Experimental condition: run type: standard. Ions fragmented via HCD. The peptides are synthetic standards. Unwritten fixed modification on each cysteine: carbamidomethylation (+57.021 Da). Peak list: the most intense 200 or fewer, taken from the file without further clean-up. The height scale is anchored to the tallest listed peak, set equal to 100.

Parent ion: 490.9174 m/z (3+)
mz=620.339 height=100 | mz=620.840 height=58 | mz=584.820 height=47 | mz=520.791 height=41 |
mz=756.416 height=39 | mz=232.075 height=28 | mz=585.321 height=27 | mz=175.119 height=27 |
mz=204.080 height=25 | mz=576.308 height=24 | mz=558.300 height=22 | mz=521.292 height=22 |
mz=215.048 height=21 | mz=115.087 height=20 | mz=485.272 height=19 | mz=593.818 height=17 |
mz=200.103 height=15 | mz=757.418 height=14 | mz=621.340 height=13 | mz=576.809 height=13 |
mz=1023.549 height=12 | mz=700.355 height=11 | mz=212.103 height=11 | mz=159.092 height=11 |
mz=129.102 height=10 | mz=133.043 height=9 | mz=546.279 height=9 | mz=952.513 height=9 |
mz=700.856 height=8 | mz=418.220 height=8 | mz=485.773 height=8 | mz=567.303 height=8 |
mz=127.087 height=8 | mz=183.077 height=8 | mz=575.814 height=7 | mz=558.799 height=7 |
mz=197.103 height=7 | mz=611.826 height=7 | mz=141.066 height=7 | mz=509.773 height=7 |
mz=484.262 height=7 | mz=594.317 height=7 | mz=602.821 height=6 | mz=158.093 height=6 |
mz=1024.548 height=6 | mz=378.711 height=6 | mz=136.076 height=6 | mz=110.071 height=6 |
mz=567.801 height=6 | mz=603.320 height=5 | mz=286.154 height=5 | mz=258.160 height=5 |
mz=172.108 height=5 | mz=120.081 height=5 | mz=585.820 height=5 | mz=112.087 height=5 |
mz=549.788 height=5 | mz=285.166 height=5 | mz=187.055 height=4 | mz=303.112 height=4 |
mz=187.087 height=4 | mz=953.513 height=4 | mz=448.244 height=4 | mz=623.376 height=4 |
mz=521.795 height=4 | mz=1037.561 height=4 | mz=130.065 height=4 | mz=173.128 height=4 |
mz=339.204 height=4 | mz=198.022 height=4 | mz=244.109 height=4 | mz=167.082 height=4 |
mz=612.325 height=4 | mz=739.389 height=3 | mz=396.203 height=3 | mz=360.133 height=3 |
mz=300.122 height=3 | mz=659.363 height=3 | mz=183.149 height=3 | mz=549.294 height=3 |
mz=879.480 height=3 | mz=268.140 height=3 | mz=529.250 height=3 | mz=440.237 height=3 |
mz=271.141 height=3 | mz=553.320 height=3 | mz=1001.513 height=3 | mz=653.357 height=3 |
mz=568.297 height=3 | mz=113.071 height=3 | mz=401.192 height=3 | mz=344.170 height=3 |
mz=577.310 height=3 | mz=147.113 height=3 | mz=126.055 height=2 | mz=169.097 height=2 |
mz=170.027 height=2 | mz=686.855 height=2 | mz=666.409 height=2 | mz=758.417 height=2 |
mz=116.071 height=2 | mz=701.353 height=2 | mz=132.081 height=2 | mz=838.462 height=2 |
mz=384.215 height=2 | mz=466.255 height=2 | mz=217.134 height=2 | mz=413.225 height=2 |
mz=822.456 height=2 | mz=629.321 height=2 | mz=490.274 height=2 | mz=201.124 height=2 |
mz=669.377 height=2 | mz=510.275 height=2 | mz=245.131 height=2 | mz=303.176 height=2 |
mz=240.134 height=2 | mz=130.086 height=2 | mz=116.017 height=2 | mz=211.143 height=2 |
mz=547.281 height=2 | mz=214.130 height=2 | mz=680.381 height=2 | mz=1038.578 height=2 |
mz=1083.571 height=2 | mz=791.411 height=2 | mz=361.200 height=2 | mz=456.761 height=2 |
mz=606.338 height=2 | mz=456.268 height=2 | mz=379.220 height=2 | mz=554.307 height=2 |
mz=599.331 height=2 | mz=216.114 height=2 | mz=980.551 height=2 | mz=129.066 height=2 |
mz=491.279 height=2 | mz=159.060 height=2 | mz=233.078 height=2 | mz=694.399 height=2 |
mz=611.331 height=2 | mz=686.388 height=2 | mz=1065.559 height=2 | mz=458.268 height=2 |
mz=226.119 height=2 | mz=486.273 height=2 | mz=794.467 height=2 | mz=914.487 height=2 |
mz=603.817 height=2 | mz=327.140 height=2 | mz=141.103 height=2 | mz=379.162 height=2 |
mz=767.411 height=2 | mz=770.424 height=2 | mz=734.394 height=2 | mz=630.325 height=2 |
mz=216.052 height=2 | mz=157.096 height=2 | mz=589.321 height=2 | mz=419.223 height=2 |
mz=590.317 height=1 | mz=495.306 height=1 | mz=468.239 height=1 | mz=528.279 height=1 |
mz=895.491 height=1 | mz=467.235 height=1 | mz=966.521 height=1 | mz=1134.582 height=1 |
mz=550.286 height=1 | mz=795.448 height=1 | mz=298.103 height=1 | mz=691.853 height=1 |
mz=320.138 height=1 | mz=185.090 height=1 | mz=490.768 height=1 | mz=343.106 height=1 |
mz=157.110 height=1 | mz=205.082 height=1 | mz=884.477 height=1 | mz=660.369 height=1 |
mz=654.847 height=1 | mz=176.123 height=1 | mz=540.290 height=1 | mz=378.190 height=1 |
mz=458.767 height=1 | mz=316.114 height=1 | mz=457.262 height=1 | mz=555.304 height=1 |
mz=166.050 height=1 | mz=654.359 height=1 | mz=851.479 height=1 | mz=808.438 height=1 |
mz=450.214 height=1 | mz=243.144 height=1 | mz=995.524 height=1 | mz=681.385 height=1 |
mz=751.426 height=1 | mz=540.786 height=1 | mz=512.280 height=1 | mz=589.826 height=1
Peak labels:
m/z 112.09: R-NH3 immonium
m/z 129.07: int AG
m/z 133.04: C(cam) immonium
m/z 157.11: y1-H2O
m/z 158.09: y1-NH3
m/z 159.09: W immonium
m/z 172.11: int AQ-CO
m/z 175.12: y1
m/z 176.12: y1 iso1
m/z 183.15: int PL-CO
m/z 200.10: int AQ
m/z 204.08: a2
m/z 205.08: a2 iso1
m/z 211.14: int PL
m/z 214.13: int GR
m/z 216.11: int GW-CO
m/z 232.08: b2
m/z 233.08: b2 iso1
m/z 244.11: int GW
m/z 271.14: int AQA
m/z 285.17: int AGR
m/z 303.11: b3
m/z 339.20: int PLQ
m/z 344.17: y2-NH3
m/z 360.13: int CAQ
m/z 361.20: y2
m/z 378.71: y6++
m/z 401.19: y3-NH3
m/z 413.23: int QAGR
m/z 418.22: y3
m/z 419.22: y3 iso1
m/z 448.24: y7-NH3++
m/z 456.76: y7++
m/z 457.26: y7++ iso1
m/z 467.24: y12+++
m/z 485.27: y8++
m/z 485.77: y8++ iso1
m/z 486.27: y8++ iso2
m/z 495.31: int RPLQ
m/z 512.28: y9-NH3++
m/z 520.79: y9++
m/z 521.29: y9++ iso1
m/z 521.80: y9++ iso2
m/z 529.25: y4-NH3
m/z 546.28: y4
m/z 547.28: y4 iso1
m/z 576.31: y10-NH3++
m/z 576.81: y10-NH3++ iso1
m/z 577.31: y10-NH3++ iso2
m/z 584.82: y10++
m/z 585.32: y10++ iso1
m/z 585.82: y10++ iso2
m/z 611.83: y11-NH3++
m/z 612.33: y11-NH3++ iso1
m/z 620.34: y11++
m/z 620.84: y11++ iso1
m/z 621.34: y11++ iso2
m/z 659.36: y5
m/z 660.37: y5 iso1
m/z 700.36: y12++
m/z 700.86: y12++ iso1
m/z 701.35: y12++ iso2
m/z 739.39: y6-NH3
m/z 756.42: y6
m/z 757.42: y6 iso1
m/z 758.42: y6 iso2
m/z 895.49: y7-NH3
m/z 952.51: y8-NH3
m/z 953.51: y8-NH3 iso1
m/z 1023.55: y9-NH3
m/z 1024.55: y9-NH3 iso1
ID: ACAQAGRPLQGWR, probability 99%
Error: -0.4 ppm | Explained intensity: 63% | Backbone bonds with an ion: 12 of 12 | Measured neutral mass: 1469.730 Da | Order not fixed by the main ion series: none